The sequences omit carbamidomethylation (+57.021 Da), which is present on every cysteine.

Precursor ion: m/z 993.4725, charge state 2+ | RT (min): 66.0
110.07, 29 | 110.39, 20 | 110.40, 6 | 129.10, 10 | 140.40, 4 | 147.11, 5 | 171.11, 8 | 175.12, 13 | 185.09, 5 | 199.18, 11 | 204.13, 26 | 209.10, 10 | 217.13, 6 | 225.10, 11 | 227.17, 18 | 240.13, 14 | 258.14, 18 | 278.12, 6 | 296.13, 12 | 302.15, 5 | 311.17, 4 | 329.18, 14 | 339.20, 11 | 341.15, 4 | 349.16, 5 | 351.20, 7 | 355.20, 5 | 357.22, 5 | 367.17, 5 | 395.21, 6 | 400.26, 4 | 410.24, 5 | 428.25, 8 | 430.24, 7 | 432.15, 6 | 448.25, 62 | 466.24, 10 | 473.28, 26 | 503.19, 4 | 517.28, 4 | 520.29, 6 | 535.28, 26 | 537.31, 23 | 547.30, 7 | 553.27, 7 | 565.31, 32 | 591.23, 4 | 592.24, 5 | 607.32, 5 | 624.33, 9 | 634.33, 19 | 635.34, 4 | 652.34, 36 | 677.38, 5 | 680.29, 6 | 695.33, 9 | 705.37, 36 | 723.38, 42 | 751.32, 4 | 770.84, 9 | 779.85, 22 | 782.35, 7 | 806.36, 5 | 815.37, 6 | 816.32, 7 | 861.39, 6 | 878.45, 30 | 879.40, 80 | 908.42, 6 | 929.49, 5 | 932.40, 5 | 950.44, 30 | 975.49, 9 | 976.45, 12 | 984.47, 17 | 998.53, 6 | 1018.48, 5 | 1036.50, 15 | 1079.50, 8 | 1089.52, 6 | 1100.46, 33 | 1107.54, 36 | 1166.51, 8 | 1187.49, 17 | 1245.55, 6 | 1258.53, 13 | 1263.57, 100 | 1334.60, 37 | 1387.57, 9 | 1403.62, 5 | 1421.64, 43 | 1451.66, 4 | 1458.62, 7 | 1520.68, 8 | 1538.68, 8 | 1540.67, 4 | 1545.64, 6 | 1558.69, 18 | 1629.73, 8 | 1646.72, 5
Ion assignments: 1263.57 -> y12 | 879.40 -> y8 | 448.25 -> y4 | 1421.64 -> y14 | 723.38 -> b8 | 1334.60 -> y13 | 1107.54 -> b12 | 652.34 -> b7 | 705.37 -> b8-H2O | 565.31 -> b6 | 950.44 -> y9 | 110.07 -> imm. H | 204.13 -> y2 | 535.28 -> y5 | 537.31 -> a6 | 779.85 -> y15^2 | 634.33 -> b7-H2O | 258.14 -> b3 | 1558.69 -> y15 | 984.47 -> prec-H2O^2 | 1036.50 -> b11 | 329.18 -> internal ASVA | 240.13 -> b3-H2O | 296.13 -> internal AHS | 225.10 -> internal HS | 339.20 -> b4-H2O | 209.10 -> internal AH | 129.10 -> y1-H2O | 770.84 -> y15-H2O^2 | 1538.68 -> b16 | 1166.51 -> y11 | 171.11 -> b2 | 1629.73 -> y16 | 1520.68 -> b16-H2O | 428.25 -> b5 | 351.20 -> y3 | 430.24 -> y4-H2O | 547.30 -> b6-H2O | 782.35 -> y7 | 861.39 -> y8-H2O | 1245.55 -> y12-H2O | 395.21 -> internal SVAH | 432.15 -> internal PSCS | 908.42 -> y18^2 | 815.37 -> y16^2 | 1089.52 -> b12-H2O | 278.12 -> internal AHS-H2O | 302.15 -> internal PFG | 410.24 -> b5-H2O | 357.22 -> b4 | 806.36 -> y16-H2O^2 | 147.11 -> y1 | 1403.62 -> y14-H2O | 185.09 -> internal PS | 517.28 -> y5-H2O | 1451.66 -> b15 | 1540.67 -> y15-H2O | 400.26 -> a5
Suggested sequence: VASVAHSAPSEAPSCSPFGK
Reliability: near certain
Other contenders: -
Mods: only the fixed ones
Monoisotopic mass: 1984.9313 Da
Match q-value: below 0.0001
Protein: 55 kDa erythrocyte membrane protein (Mpp1, P70290)
Position in protein: 228-247
Organism: Mus musculus
Order not fixed by the main ion series: V1-A2, S10-E11, S14-C15

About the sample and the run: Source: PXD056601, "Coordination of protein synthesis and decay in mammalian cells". This sample is of Mus musculus origin. Proteolytic enzyme: trypsin. Peptides were fragmented with HCD and the spectra were recorded on Orbitrap Exploris 480.